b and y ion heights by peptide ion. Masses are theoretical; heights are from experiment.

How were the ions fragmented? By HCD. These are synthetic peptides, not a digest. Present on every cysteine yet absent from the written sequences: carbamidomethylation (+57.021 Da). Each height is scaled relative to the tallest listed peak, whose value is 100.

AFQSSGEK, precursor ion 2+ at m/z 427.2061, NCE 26
147.113   11 [y1]
219.113   22 [b2]
276.155   4 [y2]
318.153   5 [y6²⁺]
333.177   7 [y3]
347.171   3 [b3]
391.688   18 [y7²⁺]
420.209   12 [y4]
507.241   62 [y5]
635.299   100 [y6]
782.368   11 [y7]

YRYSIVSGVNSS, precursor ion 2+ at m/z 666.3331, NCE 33
106.050   6 [y1]
193.082   36 [y2]
307.125   21 [y3]
320.172   8 [b2]
391.713   1 [b6²⁺]
406.193   2 [y4]
463.740   6 [b8²⁺]
483.235   3 [b3]
513.274   2 [b9²⁺]
550.247   3 [y6]
570.267   11 [b4]
613.812   7 [b11²⁺]
649.315   4 [y7]
683.351   37 [b5]
762.399   1 [y8]
782.420   65 [b6]
869.452   26 [b7]
926.473   100 [b8]
1025.542   66 [b9]
1139.584   30 [b10]
1168.596   1 [y11]

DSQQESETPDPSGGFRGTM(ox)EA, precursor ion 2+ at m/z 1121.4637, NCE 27
331.125   8 [b3]
366.133   7 [y3]
459.183   28 [b4]
524.202   4 [y5]
588.226   46 [b5]
669.293   5 [y13²⁺]
675.258   14 [b6]
680.303   13 [y6]
719.817   3 [y14²⁺]
804.301   16 [b7]
827.372   6 [y7]
884.393   11 [y8]
905.348   40 [b8]
941.415   18 [y9]
956.405   11 [y18²⁺]
1020.434   7 [y19²⁺]
1028.447   5 [y10]
1125.499   100 [y11]
1240.526   5 [y12]
1337.579   83 [y13]
1438.627   23 [y14]
1567.669   4 [y15]

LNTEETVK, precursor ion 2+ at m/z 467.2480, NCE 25
147.113   29 [y1]
228.134   38 [b2]
246.181   3 [y2]
329.182   3 [b3]
347.229   4 [y3]
410.706   2 [y7²⁺]
476.271   12 [y4]
605.314   17 [y5]
706.362   100 [y6]
820.405   64 [y7]

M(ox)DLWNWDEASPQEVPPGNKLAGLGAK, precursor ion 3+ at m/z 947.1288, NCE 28
147.113   4 [y1]
263.070   31 [b2]
275.171   4 [y3]
376.154   56 [b3]
445.277   5 [y5]
513.309   4 [y11²⁺]
516.314   3 [y6]
561.835   87 [y12²⁺]
562.233   10 [b4]
611.369   5 [y13²⁺]
676.276   8 [b5]
788.446   21 [y16²⁺]
831.962   11 [y17²⁺]
862.355   7 [b6]
867.481   4 [y18²⁺]
932.002   6 [y19²⁺]
989.516   22 [y20²⁺]
1025.610   10 [y11]
1082.555   14 [y21²⁺]
1122.663   100 [y12]
1139.577   19 [y22²⁺]
1177.462   3 [b9]
1221.731   4 [y13]
1232.616   18 [y23²⁺]
1264.494   7 [b10]
1575.885   8 [y16]

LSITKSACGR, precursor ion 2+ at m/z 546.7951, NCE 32
175.119   64 [y1]
201.123   43 [b2]
390.195   41 [y7²⁺]
415.255   20 [b4]
446.737   61 [y8²⁺]
490.253   96 [y9²⁺]
550.240   84 [y5]
678.335   55 [y6]
779.383   100 [y7]
892.467   32 [y8]